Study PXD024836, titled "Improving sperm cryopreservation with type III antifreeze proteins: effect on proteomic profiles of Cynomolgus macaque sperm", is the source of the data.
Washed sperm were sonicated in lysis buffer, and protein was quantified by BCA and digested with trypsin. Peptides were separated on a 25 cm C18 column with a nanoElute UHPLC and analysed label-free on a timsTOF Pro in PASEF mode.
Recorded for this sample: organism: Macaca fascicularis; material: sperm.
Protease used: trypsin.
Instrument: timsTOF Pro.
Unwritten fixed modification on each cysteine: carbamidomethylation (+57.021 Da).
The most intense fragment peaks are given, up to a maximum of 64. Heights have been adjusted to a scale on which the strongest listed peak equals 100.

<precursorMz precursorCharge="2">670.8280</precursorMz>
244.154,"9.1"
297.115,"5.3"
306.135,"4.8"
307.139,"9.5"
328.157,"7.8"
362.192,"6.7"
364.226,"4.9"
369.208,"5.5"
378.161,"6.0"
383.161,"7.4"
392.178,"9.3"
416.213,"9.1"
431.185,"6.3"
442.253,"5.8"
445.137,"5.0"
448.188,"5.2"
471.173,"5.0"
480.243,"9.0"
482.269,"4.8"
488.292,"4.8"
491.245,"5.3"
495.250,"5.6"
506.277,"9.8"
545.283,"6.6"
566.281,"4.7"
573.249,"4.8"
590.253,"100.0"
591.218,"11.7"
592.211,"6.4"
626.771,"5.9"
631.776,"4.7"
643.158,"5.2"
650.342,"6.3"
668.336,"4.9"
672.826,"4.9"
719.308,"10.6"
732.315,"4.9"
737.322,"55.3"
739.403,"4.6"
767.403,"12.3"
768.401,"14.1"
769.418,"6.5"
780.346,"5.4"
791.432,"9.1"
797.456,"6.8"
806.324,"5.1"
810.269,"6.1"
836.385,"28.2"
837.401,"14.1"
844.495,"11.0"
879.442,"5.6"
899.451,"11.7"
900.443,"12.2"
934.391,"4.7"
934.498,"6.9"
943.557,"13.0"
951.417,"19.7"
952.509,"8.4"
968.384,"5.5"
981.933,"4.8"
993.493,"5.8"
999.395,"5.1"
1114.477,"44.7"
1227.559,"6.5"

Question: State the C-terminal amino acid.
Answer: Lysine [K].

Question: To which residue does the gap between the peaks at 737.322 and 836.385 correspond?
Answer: Delta = 99.063; match: valine (V) (residue mass 99.068).

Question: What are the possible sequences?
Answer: IIYDVFPDACK
Match probability: 99%

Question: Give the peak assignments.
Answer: 307.139: y2, 590.253: y5, 737.322: y6, 836.385: y7, 951.417: y8, 1114.477: y9, 1227.559: y10, 719.308: y6-H2O, 934.391: y8-NH3, 378.161: internal-YDV, 392.178: internal-IYD, 431.185: internal-FPDA, 491.245: internal-IYDV